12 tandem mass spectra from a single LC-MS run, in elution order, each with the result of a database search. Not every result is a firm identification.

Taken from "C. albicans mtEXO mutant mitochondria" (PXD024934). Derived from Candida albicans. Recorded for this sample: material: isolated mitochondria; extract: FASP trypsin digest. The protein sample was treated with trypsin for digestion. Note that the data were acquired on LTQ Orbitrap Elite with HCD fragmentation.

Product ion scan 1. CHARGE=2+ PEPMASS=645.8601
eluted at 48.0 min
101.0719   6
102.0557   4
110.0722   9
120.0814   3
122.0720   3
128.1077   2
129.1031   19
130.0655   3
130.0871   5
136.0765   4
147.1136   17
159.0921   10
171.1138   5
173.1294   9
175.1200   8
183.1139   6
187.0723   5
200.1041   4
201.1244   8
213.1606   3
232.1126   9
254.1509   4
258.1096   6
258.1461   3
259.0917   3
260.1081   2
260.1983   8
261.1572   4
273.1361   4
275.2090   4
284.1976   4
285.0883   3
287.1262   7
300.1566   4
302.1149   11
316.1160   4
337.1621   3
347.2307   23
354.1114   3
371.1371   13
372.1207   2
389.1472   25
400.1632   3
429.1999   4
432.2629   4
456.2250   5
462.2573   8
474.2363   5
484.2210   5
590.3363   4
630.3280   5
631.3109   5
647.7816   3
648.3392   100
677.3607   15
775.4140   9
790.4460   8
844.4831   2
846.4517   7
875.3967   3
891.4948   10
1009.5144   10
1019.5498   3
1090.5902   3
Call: ISATQTVSTLNR
Confidence in the match: favoured, 80%
Alternative assignments: n/a
Peak labels: Imm-Q = 101.0719, a2 = 173.1294, y1 = 175.1200, b2-H2O = 183.1139, b2 = 201.1244, b3-H2O = 254.1509, y7 = 790.4460, y9 = 1019.5498, y10 = 1090.5902

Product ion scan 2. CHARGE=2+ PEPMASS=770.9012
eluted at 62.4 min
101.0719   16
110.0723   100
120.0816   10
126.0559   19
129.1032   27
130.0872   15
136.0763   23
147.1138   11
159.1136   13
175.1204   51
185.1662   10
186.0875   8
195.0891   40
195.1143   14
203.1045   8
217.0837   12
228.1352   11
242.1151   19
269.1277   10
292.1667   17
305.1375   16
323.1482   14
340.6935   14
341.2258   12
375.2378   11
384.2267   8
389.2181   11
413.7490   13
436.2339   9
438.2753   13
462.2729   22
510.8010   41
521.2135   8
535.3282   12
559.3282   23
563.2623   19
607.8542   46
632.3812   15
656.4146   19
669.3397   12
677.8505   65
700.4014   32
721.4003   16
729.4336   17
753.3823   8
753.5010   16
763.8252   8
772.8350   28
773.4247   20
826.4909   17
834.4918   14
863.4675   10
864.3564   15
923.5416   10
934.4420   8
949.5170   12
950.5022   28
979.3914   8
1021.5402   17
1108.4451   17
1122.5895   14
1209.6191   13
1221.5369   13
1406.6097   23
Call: SVPGNHDIGFQTIR
Confidence in the match: probable, 90%
Alternative assignments: n/a
Error: +5.5 ppm
Bonds covered: 5 of 13
From protein: Lipid phosphatase (CAALFM_C407200CA, A0A1D8PMT0)
Peak labels: Imm-Q = 101.0719, Imm-H = 110.0723, Imm-F = 120.0816, a2 = 159.1136, y1 = 175.1204, internal PGN = 269.1277, internal PGNHD = 521.2135, y12-NH3++ = 669.3397, y12++ = 677.8505, y6 = 721.4003, y7 = 834.4918, y8 = 949.5170

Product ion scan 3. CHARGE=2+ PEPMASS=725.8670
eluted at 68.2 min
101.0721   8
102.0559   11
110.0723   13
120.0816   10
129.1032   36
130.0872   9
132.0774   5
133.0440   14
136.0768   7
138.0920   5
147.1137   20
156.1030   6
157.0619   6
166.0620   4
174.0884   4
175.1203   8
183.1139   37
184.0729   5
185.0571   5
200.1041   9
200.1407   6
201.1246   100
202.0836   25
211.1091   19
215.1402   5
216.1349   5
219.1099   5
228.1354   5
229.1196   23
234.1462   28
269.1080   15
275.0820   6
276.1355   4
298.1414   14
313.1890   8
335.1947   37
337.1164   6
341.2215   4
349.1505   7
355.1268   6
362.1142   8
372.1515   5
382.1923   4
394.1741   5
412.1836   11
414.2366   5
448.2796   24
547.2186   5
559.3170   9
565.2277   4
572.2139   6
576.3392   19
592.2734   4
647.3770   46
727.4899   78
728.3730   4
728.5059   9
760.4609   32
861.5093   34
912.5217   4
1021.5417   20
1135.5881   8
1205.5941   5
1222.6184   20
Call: EVSNC[+57.0215]TLAQLTSK
Confidence in the match: secure, 99%
Alternative assignments: n/a
Error: +4.2 ppm
Bonds covered: 11 of 12
From protein: Small ribosomal subunit protein eS1 (RPS1, P40910)
Peak labels: Imm-Q = 101.0721, a1 = 102.0559, y1-H2O = 129.1032, y1-NH3 = 130.0872, Imm-C(cam) = 133.0440, y1 = 147.1137, internal SN-CO = 174.0884, internal SN-H2O = 184.0729, internal AQ = 200.1041, a2 = 201.1246, internal SN = 202.0836, b2-H2O = 211.1091, internal TL = 215.1402, y2-H2O = 216.1349, b2 = 229.1196, y2 = 234.1462, internal NC[+57.0215] = 275.0820, b3-H2O = 298.1414, internal LAQ = 313.1890, y3 = 335.1947, internal SNC[+57.0215] = 362.1142, b4-H2O = 412.1836, internal TLAQ = 414.2366, y4 = 448.2796, y5-NH3 = 559.3170, b5-H2O = 572.2139, y5 = 576.3392, y6 = 647.3770, y7 = 760.4609, y8 = 861.5093, y9 = 1021.5417, y10 = 1135.5881, y11-NH3 = 1205.5941, y11 = 1222.6184

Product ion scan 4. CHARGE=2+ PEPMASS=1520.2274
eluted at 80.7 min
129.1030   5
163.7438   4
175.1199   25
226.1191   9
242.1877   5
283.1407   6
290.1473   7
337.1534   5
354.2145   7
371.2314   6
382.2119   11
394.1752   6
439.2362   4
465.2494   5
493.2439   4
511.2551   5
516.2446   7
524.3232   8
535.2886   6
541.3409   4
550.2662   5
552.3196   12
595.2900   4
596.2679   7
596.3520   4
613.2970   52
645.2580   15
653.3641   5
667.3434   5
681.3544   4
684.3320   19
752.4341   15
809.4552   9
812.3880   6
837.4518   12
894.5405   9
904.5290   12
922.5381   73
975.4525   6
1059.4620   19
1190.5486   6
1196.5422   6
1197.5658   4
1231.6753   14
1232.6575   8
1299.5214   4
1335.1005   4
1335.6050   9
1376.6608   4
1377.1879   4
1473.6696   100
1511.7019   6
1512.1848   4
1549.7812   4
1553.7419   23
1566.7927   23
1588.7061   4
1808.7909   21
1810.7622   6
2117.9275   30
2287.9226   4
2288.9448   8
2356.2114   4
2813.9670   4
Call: LKEPQGVGLPPDGYDPGENTYQAPPEDR
Confidence in the match: secure, 99%
Alternative assignments: n/a
Error: +4.8 ppm
Bonds covered: 17 of 27
From protein: Aconitate hydratase, mitochondrial (ACO1, P82611)
Peak labels: y1 = 175.1199, internal PQ = 226.1191, b2 = 242.1877, internal PQG = 283.1407, y2 = 290.1473, b3 = 371.2314, internal PQGV = 382.2119, y4 = 516.2446, internal PQGVGL = 552.3196, y5-H2O = 595.2900, y5-NH3 = 596.2679, y5 = 613.2970, internal PPDGYD = 645.2580, b6 = 653.3641, y6 = 684.3320, b7 = 752.4341, b8 = 809.4552, y7 = 812.3880, a9 = 894.5405, b9-H2O = 904.5290, b9 = 922.5381, y8 = 975.4525, y19++ = 1059.4620, y10 = 1190.5486, b12 = 1231.6753, y13 = 1473.6696, precursor-NH3++ = 1511.7019, b15 = 1566.7927, y14 = 1588.7061, y16 = 1808.7909, y19 = 2117.9275

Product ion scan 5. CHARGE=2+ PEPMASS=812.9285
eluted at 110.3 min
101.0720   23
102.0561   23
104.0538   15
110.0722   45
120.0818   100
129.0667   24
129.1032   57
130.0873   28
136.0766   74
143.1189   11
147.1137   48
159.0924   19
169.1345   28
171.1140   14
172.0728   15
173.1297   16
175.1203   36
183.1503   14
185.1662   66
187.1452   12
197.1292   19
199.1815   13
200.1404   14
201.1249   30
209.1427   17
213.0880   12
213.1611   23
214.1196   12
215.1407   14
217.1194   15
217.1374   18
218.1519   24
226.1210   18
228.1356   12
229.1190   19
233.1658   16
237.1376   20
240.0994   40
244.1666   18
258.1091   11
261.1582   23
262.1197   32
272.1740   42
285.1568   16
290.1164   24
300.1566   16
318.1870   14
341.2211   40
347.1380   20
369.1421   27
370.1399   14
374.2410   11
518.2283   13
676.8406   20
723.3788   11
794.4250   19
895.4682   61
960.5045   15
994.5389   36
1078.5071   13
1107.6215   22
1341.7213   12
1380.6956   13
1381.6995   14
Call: IMDSALVTAALYSNR
Confidence in the match: secure, 99%
Alternative assignments: n/a
Error: +8.2 ppm
Bonds covered: 7 of 14
From protein: Heat shock protein 78, mitochondrial (HSP78, Q96UX5)
Peak labels: Imm-M = 104.0538, Imm-Y = 136.0766, y1 = 175.1203, a2 = 217.1374, b5 = 518.2283, y6 = 723.3788, y7 = 794.4250, y8 = 895.4682, y9 = 994.5389, y10 = 1107.6215, y13 = 1380.6956, y13 13C = 1381.6995

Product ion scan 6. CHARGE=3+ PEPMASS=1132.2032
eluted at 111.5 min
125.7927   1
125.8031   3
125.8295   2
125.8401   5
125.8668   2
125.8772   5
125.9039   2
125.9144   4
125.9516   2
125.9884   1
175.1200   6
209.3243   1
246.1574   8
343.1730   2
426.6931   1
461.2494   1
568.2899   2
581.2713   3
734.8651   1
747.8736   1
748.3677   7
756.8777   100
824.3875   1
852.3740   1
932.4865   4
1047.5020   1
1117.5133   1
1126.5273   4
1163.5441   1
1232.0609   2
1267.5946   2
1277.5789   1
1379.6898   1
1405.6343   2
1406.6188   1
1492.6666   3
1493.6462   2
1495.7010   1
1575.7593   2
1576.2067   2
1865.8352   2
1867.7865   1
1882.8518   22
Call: RGEGHWEILGIMPC[+57.0215]MDPPRDDTAATVNEAR
Confidence in the match: probable, 90%
Alternative assignments: n/a
Error: +6.6 ppm
Bonds covered: 9 of 29
From protein: Plasma membrane ATPase 1 (PMA1, P28877)
Peak labels: y1 = 175.1200, y2 = 246.1574, b3 = 343.1730, b7++ = 426.6931, b10++ = 568.2899, internal PPRDD = 581.2713, y14-H2O++ = 747.8736, y14-NH3++ = 748.3677, y14++ = 756.8777, a7 = 824.3875, b7 = 852.3740, y9 = 932.4865, y10 = 1047.5020, precursor-NH3+++ = 1126.5273, b21++ = 1232.0609, b12 = 1379.6898, b16-NH3 = 1865.8352, b16 = 1882.8518

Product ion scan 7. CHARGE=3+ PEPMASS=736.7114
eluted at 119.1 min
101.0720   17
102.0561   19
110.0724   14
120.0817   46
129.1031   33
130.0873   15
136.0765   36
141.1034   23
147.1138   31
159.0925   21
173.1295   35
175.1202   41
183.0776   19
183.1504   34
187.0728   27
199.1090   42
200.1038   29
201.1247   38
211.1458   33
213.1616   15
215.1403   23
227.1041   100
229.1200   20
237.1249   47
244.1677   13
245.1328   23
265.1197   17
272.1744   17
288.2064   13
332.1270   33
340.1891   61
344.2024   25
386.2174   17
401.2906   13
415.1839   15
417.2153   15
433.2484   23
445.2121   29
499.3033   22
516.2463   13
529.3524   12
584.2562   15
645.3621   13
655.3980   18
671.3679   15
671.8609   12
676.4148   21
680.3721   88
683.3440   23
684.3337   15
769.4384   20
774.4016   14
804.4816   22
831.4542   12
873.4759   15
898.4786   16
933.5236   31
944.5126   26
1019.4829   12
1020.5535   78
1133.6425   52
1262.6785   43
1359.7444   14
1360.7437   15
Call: AQPIDEEVSLDIENGVINPR
Confidence in the match: probable, 90%
Alternative assignments: n/a
Error: +2.4 ppm
Bonds covered: 8 of 19
From protein: Elongation factor 2 (EFT2, Q5A0M4)
Peak labels: Imm-Q = 101.0720, Imm-E = 102.0561, y1 = 175.1202, b2-NH3 = 183.0776, b2 = 200.1038, y2 = 272.1744, y3 = 386.2174, y4 = 499.3033, y6 = 655.3980, y7 = 769.4384, y8 = 898.4786
Looks chimeric with: IPELSEQFQILR (2+), giving b2 = 211.1458, y2 = 288.2064, b3 = 340.1891, y3 = 401.2906, y4 = 529.3524, y5 = 676.4148, y6 = 804.4816, y7 = 933.5236, y8 = 1020.5535, y9 = 1133.6425, y10 = 1262.6785, y11 = 1359.7444

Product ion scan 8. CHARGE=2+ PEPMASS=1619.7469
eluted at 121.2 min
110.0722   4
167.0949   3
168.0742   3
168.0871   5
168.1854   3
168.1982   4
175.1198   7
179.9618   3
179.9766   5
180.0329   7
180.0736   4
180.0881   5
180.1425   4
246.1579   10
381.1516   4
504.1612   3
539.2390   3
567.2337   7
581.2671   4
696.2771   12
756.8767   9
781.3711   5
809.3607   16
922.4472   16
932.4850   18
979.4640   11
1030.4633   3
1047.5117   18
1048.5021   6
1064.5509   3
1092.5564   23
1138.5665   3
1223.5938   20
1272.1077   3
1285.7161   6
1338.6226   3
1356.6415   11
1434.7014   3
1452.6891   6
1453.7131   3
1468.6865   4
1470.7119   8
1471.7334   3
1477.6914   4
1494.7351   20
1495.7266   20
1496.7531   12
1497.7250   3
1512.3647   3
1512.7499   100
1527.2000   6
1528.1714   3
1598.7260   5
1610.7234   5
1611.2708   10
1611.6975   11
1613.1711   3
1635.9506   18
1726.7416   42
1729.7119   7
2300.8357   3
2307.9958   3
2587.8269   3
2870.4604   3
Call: GEGHWEILGIMPC[+57.0215]MDPPRDDTAATVNEAR
Confidence in the match: secure, 99%
Alternative assignments: n/a
Error: +4.7 ppm
Bonds covered: 13 of 28
From protein: Plasma membrane ATPase 1 (PMA1, P28877)
Peak labels: Imm-H = 110.0722, y1 = 175.1198, y2 = 246.1579, b4 = 381.1516, internal PC[+57.0215]MD = 504.1612, a5 = 539.2390, b5 = 567.2337, internal PPRDD = 581.2671, b6 = 696.2771, y14++ = 756.8767, a7 = 781.3711, b7 = 809.3607, b8 = 922.4472, y9 = 932.4850, b9 = 979.4640, y10 = 1047.5117, a10 = 1064.5509, b10 = 1092.5564, b11 = 1223.5938, y23++ = 1272.1077, y14-H2O = 1494.7351, y14-NH3 = 1495.7266, y14 = 1512.7499, b15 = 1726.7416

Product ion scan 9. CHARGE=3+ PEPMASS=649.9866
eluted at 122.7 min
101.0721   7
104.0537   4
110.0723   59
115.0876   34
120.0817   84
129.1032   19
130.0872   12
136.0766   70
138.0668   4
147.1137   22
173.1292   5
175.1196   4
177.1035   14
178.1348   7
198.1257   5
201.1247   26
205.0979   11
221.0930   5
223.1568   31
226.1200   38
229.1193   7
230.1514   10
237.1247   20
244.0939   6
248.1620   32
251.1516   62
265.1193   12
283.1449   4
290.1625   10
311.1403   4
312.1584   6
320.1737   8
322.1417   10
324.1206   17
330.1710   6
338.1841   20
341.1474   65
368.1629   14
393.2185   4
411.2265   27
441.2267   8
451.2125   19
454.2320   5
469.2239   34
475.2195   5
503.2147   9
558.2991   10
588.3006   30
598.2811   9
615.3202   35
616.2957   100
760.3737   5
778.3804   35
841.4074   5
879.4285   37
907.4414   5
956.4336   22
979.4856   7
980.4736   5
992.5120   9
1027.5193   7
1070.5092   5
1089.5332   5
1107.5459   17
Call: HLSMFPQDLTYGFYTK
Confidence in the match: secure, 99%
Alternative assignments: n/a
Error: +7.3 ppm
Bonds covered: 13 of 15
From protein: Acetyl-CoA hydrolase (ACH1, P83773)
Peak labels: Imm-Q = 101.0721, Imm-M = 104.0537, Imm-H = 110.0723, Imm-F = 120.0817, y1-H2O = 129.1032, y1-NH3 = 130.0872, Imm-Y = 136.0766, y1 = 147.1137, internal LS-CO = 173.1292, internal GF-CO = 177.1035, internal PQ-CO = 198.1257, internal LS = 201.1247, internal GF = 205.0979, internal YG = 221.0930, a2 = 223.1568, internal PQ = 226.1200, internal DL = 229.1193, y2-H2O = 230.1514, internal TY-CO = 237.1247, internal QD = 244.0939, y2 = 248.1620, b2 = 251.1516, internal TY = 265.1193, internal FY-CO = 283.1449, internal FY = 311.1403, b3-H2O = 320.1737, internal TYG = 322.1417, b3 = 338.1841, internal PQD = 341.1474, internal YGF = 368.1629, y3-H2O = 393.2185, y3 = 411.2265, b4-H2O = 451.2125, internal PQDL = 454.2320, b4 = 469.2239, y4 = 558.2991, a5 = 588.3006, b5-H2O = 598.2811, y5 = 615.3202, b5 = 616.2957, y6-H2O = 760.3737, y6 = 778.3804, b7 = 841.4074, y7 = 879.4285, b8 = 956.4336, y8 = 992.5120, y9-H2O = 1089.5332, y9 = 1107.5459

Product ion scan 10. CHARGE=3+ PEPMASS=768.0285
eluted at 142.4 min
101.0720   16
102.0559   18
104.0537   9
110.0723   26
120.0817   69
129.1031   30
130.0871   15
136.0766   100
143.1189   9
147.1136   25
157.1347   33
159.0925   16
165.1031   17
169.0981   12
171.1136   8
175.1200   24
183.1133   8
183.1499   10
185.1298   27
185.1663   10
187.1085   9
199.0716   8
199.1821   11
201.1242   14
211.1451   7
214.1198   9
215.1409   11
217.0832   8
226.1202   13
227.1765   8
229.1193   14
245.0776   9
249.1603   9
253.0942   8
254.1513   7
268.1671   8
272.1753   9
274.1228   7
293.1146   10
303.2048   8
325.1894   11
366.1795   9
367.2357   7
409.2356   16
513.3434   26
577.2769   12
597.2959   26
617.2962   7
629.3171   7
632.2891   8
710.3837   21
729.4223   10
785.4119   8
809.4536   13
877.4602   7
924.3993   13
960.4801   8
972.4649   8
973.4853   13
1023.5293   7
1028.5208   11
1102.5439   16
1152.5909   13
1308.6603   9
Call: FC[+57.0215]PAGVYEYIEDESEPLGVK
Confidence in the match: probable, 90%
Alternative assignments: n/a
Error: +5.4 ppm
Bonds covered: 8 of 19
From protein: Electron transfer flavoprotein-ubiquinone oxidoreductase (CAALFM_C501960CA, A0A1D8PNB3)
Peak labels: Imm-E = 102.0559, Imm-F = 120.0817, y1-H2O = 129.1031, y1-NH3 = 130.0871, Imm-Y = 136.0766, y1 = 147.1136, internal PAG = 226.1202, internal PLG = 268.1671, y3 = 303.2048, internal PAGV = 325.1894, internal PLGV = 367.2357, y5 = 513.3434, internal PAGVYE = 617.2962, b6 = 632.2891, y7 = 729.4223, b8 = 924.3993, y9 = 973.4853, y10 = 1102.5439

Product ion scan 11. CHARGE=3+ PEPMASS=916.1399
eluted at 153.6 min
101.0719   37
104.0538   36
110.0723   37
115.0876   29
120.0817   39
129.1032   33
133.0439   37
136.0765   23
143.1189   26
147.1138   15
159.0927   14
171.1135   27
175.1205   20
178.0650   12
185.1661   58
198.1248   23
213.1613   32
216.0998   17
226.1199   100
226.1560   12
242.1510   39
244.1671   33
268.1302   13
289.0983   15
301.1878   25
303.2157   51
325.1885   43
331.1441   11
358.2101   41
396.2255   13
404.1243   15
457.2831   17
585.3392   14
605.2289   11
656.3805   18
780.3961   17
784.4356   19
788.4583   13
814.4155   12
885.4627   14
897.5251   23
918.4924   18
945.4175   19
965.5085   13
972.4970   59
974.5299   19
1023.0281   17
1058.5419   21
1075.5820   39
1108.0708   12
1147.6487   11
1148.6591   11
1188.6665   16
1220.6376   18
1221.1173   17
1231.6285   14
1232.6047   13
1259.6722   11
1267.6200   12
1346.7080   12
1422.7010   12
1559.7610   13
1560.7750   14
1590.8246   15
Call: IVSEDC[+57.0215]LLQVDQSAITGESLAVDKR
Confidence in the match: probable, 90%
Alternative assignments: n/a
Error: +4.5 ppm
Bonds covered: 10 of 24
Peak labels: Imm-Q = 101.0719, Imm-C(cam) = 133.0439, y1 = 175.1205, a2 = 185.1661, b2 = 213.1613, y2 = 303.2157, y7 = 788.4583, y18++ = 965.5085, y9 = 974.5299, y10-NH3 = 1058.5419, y10 = 1075.5820, y11 = 1188.6665, y12 = 1259.6722, y23++ = 1267.6200, y13 = 1346.7080

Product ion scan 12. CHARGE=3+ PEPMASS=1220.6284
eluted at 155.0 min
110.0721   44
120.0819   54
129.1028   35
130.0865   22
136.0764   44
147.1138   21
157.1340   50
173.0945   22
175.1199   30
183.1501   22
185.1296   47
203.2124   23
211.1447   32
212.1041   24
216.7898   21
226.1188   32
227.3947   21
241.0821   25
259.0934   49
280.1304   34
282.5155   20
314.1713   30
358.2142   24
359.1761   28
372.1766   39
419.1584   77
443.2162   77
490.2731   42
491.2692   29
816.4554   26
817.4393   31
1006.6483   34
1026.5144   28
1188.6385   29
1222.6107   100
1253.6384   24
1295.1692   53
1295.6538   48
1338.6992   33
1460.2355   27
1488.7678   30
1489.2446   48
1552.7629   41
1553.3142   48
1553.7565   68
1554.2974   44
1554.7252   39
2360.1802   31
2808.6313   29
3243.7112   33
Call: ALEELGAGDQGIMFGYATDETDEKLPLTILLAHK
Confidence in the match: probable, 90%
Alternative assignments: n/a
Error: +5.3 ppm
Bonds covered: 9 of 33
From protein: S-adenosylmethionine synthase (SAM2, A0A1D8PF68)
Peak labels: Imm-H = 110.0721, Imm-F = 120.0819, y1-H2O = 129.1028, y1-NH3 = 130.0865, Imm-Y = 136.0764, y1 = 147.1138, a2 = 157.1340, b2 = 185.1296, b3 = 314.1713, internal LEE = 372.1766, b4 = 443.2162, y22++ = 1253.6384, y24++ = 1338.6992, y26++ = 1460.2355, y27++ = 1488.7678, y29++ = 1552.7629